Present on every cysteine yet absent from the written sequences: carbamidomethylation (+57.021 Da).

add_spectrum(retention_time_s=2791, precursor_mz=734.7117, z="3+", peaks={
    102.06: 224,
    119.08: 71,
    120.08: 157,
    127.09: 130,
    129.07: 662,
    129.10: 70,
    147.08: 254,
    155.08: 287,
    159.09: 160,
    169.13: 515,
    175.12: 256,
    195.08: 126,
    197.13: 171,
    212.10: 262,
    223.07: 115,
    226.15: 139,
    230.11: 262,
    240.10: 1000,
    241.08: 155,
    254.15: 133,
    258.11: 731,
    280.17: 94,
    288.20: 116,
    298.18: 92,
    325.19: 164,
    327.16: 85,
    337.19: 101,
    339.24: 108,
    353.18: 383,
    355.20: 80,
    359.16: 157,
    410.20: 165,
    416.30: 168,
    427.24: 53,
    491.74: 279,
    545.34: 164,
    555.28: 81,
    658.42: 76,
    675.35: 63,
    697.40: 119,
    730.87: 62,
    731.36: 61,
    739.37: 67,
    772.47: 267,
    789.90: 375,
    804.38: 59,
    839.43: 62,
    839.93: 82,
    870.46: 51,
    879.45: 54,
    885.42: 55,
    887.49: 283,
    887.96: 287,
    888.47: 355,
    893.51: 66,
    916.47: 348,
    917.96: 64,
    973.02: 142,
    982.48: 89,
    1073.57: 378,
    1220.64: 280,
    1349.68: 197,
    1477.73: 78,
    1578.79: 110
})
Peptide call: no confident match
Measured neutral mass: 2201.113 Da

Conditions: Sample from Homo sapiens. Sample conditions: material: HDL from plasma; clinical group: healthy control (potential kidney donor). The proteins were cleaved with trypsin. What were the spectra measured on? Q Exactive.